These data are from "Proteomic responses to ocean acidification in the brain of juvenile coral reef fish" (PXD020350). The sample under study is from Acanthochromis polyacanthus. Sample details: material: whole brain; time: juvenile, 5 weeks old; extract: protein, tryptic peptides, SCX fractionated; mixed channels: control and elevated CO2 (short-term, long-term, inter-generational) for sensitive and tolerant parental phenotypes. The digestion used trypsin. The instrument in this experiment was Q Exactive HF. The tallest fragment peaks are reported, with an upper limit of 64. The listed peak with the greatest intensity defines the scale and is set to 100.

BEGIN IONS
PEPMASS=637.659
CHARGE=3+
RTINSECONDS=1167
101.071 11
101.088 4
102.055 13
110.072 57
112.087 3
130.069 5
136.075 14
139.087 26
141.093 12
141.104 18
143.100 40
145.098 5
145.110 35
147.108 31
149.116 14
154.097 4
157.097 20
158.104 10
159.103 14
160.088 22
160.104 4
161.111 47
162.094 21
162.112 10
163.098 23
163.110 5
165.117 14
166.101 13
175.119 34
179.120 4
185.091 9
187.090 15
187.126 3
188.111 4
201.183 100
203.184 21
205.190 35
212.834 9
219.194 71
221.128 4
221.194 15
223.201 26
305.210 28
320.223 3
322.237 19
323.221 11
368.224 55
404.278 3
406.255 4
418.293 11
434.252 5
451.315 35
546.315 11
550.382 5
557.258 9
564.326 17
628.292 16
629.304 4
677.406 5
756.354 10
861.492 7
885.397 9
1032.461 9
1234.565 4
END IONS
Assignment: [+304.2054]-TGTITTFEQAHNMR
Confidence: confident, 99%
Other contenders: none found
Modifications: an iTRAQ 8-plex tag on the N-terminus; Chemical formula: C74[13C]7H131N24[15N]O26S; Monoisotopic mass: 1909.9623 Da; Matched intensity: 22%; Bonds covered: 9 of 13; Order not fixed by the main ion series: G2-T3, H11-M13
Matched peaks:
* 175.12 = y1
* 557.26 = y4
* 628.29 = y5
* 756.35 = y6
* 885.40 = y7
* 1032.46 = y8
* 1234.57 = y10
* 406.26 = b1
* 564.33 = b3
* 677.41 = b4
* 546.32 = b3-H2O
* 861.49 = b6-H2O
* 101.07 = immonium Q
* 102.06 = immonium E
* 110.07 = immonium H
* 112.09 = immonium R-NH3
* 305.21 = intact tag